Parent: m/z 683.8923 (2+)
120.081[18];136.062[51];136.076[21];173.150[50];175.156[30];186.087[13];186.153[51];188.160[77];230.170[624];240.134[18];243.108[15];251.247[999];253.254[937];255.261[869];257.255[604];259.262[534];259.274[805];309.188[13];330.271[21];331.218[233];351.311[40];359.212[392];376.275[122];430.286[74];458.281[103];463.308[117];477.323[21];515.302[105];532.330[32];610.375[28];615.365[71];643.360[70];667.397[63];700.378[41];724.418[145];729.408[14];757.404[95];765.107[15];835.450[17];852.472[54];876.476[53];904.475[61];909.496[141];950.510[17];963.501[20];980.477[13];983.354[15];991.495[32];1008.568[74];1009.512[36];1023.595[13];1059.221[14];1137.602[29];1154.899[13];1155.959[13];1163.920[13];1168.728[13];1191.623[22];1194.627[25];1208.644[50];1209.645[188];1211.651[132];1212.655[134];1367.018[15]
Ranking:
1. (+229.16)-EVGQGGFSK(+229.16) (secure, 99%)
Mods: a TMT 6/10/11-plex tag on the N-terminus and a TMT 6/10/11-plex tag on K9
Elemental formula: C55[13C]8H101N13[15N]2O18
Theoretical neutral mass: 1365.7658 Da
Precursor error: +3.1 ppm
Measured neutral mass: 1365.770 Da
Peak assignments: immonium F 120.081 | intact tag 230.170 | int GQG 243.108 | a1 331.218 | b1 359.212 | y1 376.275 | a2 430.286 | b2 458.281 | y2 463.308 | b3 515.302 | y3 610.375 | a4 615.365 | b4 643.360 | y4 667.397 | b5 700.378 | y5 724.418 | a6 729.408 | b6 757.404 | y6-NH3 835.450 | y6 852.472 | a7 876.476 | b7 904.475 | y7 909.496 | b8 991.495 | y8 1008.568

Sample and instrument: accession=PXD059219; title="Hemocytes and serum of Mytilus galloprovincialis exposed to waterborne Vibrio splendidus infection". Sample from Mytilus galloprovincialis. Conditions of this sample: run type: fraction series; material: hemocytes; tmt mix: 5 control and 5 Vibrio splendidus infected pools; fraction: high pH fraction 5. Enzyme used for proteolysis: trypsin. Measurements were performed with LTQ Orbitrap Elite as the instrument.